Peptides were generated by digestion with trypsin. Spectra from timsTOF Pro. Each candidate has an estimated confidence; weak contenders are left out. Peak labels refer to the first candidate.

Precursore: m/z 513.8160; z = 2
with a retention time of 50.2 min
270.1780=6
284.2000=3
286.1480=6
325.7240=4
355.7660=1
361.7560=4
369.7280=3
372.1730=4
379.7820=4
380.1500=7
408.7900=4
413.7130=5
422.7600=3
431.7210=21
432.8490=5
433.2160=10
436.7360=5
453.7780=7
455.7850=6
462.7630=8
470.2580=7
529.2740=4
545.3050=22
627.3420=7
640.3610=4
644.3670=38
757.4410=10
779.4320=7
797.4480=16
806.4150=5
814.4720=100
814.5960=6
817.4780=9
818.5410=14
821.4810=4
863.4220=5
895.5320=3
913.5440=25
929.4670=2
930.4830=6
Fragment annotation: {"y4": 545.3050, "y5": 644.3670, "y6": 757.4410, "y7": 814.4720, "y8": 913.5440, "b3": 270.1780, "y2-NH3": 286.1480, "y5-NH3": 627.3420, "y7-NH3": 797.4480, "y8-H2O": 895.5320, "VLEQ internal": 470.2580}
Proposed peptide: LVGLVLEQR
Probability: 0.99
Modifications: none
Backbone bonds with an ion: 5 of 8
Residues whose order the peaks leave open: L6-R9